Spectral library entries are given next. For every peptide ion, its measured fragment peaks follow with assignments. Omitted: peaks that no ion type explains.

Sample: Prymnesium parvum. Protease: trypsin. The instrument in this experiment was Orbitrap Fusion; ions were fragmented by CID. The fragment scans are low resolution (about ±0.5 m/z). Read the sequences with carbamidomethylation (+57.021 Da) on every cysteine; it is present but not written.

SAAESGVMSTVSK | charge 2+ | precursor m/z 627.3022
230.1,161 b3
333.2,124 y3
359.1,338 b4
428.2,203 b5-H2O
434.2,338 y4
446.3,315 b5
503.2,332 b6
521.3,995 y5
522.4,151 y5 iso1
548.3,425 y11^2
584.2,371 y12^2 or b7-H2O
602.3,667 b7
603.5,152 b7 iso1
618.3,677 precursor-H2O^2
652.4,919 y6
733.3,404 b8
751.3,201 y7
808.4,637 y8
809.5,213 y8 iso1
895.5,999 y9
896.4,345 y9 iso1
1002.5,257 b11-H2O
1020.3,136 b11
1024.6,225 y10
1025.6,138 y10 iso1
1095.5,198 y11
1107.6,113 b12
Posterior probability: 0.99

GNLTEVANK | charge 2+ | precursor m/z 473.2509
155.1,33 b2-NH3
172.1,167 b2
257.2,45 a3
261.2,105 y2
285.2,189 b3
315.2,24 y3-NH3
332.3,118 y3
368.2,20 b4-H2O
369.2,89 b4-NH3
386.2,109 b4
387.7,70 y7^2
431.3,103 y4
464.3,999 precursor-H2O^2
497.3,31 b5-H2O
515.2,40 b5
560.3,280 y5
597.3,50 b6-NH3
614.4,67 b6
661.4,552 y6
668.3,42 b7-NH3
685.4,48 b7
774.5,196 y7
799.4,34 b8
Posterior probability: 0.99

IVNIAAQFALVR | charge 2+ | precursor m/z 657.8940
213.2,139 b2
274.2,171 y2
327.2,97 b3
387.2,378 y3
440.3,210 b4
458.2,201 y4
511.2,348 b5
582.3,197 b6
605.4,504 y5
648.9,999 precursor-H2O^2
710.5,123 b7
716.4,96 y6-NH3
733.5,166 y6
804.5,681 y7
857.7,112 b8
875.5,704 y8
928.5,284 b9
1102.5,135 y10
1140.7,264 b11
Posterior probability: 0.99